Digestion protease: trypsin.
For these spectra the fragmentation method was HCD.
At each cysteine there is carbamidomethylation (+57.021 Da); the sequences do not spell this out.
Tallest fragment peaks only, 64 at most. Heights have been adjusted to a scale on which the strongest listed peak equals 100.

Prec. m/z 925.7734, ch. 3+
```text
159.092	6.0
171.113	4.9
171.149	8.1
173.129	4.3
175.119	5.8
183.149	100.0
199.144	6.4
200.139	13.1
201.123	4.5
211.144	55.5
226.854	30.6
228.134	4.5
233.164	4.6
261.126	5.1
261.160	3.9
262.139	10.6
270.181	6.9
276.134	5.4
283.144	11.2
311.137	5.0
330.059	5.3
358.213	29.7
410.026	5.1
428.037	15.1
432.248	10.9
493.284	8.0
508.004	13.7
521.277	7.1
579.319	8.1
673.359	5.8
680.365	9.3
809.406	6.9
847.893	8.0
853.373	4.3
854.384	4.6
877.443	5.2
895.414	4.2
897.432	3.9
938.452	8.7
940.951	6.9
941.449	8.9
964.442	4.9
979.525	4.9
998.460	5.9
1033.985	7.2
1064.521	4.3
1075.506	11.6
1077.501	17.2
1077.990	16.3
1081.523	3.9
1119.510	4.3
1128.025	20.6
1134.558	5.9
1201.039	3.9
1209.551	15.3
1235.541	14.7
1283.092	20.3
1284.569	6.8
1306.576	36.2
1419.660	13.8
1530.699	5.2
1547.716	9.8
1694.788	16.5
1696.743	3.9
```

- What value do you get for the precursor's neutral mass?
  2774.298 Da, from (m/z − 1.00728) × 3.

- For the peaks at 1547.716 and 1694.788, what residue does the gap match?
  Spacing 147.072 -> phenylalanine (F), residue mass 147.068.

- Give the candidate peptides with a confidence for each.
  PIFYTSADSVFQIACHEETFGLDK
P(correct): 0.99

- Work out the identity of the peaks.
  183.149 [a(2)], 211.144 [b(2)], 1306.576 [y(11)], 358.213 [b(3)], 1128.025 [y(20)++], 1283.092 [y(22)++], 1077.501 [y(19)++], 1694.788 [y(14)], 1209.551 [y(21)++], 1235.541 [y(10)], 1419.660 [y(12)], 1075.506 [y(9)], 283.144 [int. FY-CO], 432.248 [y(4)], 262.139 [y(2)], 1547.716 [y(13)], 680.365 [y(6)], 941.449 [y(16)++ isotope], 938.452 [y(8)], 579.319 [y(5)], 493.284 [a(4)], 847.893 [y(14)++], 1033.985 [y(18)++], 521.277 [b(4)], 940.951 [y(16)++], 809.406 [y(7)], 998.460 [y(17)++], 276.134 [int. FQ], 1530.699 [y(13)-NH3], 311.137 [int. FY], 964.442 [b(9)-H2O], 171.113 [int. GL], 233.164 [int. IF-CO], 1119.510 [y(20)-NH3++], 895.414 [b(8)], 261.160 [int. IF], 897.432 [y(15)++], 1201.039 [b(21)++], 1081.523 [b(10)]

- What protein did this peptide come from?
  Phosphopentomutase (deoB, P0A6K8), residues 166 to 189.